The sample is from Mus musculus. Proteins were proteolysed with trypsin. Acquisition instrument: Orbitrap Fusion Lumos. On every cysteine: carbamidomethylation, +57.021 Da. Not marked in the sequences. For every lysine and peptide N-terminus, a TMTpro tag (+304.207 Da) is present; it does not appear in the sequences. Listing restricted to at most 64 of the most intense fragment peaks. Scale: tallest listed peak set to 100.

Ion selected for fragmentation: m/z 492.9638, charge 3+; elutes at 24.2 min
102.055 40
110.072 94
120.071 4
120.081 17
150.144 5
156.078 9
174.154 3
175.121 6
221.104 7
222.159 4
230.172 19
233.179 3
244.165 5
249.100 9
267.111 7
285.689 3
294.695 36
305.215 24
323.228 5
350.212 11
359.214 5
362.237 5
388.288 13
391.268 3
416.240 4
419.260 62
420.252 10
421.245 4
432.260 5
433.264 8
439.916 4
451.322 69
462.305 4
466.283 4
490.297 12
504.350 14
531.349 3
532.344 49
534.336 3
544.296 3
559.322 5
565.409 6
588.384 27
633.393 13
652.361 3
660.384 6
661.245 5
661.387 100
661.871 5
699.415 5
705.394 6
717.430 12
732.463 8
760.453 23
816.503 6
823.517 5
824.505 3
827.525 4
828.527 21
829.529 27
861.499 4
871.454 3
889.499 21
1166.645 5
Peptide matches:
1. NLEVEHK, probability 99%
PTMs: only the fixed ones | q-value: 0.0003
Explained peaks:
451.322  y(1)
588.384  y(2)
294.695  y(2) 2+
717.430  y(3)
359.214  y(3) 2+
419.260  b(1)
532.344  b(2)
661.387  b(3)
760.453  b(4)
889.499  b(5)
699.415  y(3)-H2O
350.212  y(3)-H2O 2+
391.268  a(1)
504.350  a(2)
633.393  a(3)
732.463  a(4)
861.499  a(5)
249.100  internal EH-H2O
267.111  internal EH
102.055  E immonium
110.072  H immonium
305.215  whole tag